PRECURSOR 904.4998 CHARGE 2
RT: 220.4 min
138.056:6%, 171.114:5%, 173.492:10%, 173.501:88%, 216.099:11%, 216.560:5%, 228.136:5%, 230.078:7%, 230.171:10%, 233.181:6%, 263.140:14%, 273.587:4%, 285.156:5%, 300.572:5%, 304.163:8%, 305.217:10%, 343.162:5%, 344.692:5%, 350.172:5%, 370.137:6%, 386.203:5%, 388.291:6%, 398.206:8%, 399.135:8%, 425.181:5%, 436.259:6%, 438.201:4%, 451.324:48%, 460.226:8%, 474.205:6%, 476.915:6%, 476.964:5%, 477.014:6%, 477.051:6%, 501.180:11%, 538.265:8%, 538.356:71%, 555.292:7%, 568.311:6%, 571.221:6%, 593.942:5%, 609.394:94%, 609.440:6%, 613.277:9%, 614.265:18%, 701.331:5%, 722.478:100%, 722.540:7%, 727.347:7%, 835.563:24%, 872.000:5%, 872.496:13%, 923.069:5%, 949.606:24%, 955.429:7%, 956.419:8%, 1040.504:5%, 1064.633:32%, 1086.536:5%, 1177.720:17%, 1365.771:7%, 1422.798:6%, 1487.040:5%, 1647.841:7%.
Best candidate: IGNTGGMLDNILASK[TMTpro]
Confidence in the match: confident
Next best: -
Elemental formula: C71[13C]7H135N19[15N]2O25S; Calculated monoisotopic mass: 1806.9834 Da; Explained intensity: 61%; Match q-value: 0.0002; Protein match: ATP-citrate synthase (Acly, Q91V92); Stretches of unproven order: I1-G2, G6-M7
Peak annotations: y1 +K[TMTpro] = 451.32, y2 +S = 538.36, y3 +A = 609.39, y4 +L = 722.48, y5 +I = 835.56, y6 +N = 949.61, y7 +D = 1064.63, y8 +L = 1177.72, y10 +GM = 1365.77, y11 +G = 1422.80, b2 +IG = 171.11, b3 +N = 285.16, b4 +T = 386.20, b11 = 1086.54, b7-H2O = 613.28, b7-NH3 = 614.27, b8-NH3 = 727.35, b10-H2O = 955.43, b10-NH3 = 956.42, internal NT = 216.10, internal NI = 228.14, internal DN = 230.08, internal LDN = 343.16, internal MLDN = 474.21, whole tag = 305.22

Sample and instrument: Biological source: Mus musculus. Protease used: trypsin. Instrument and fragmentation method: Orbitrap Fusion, HCD.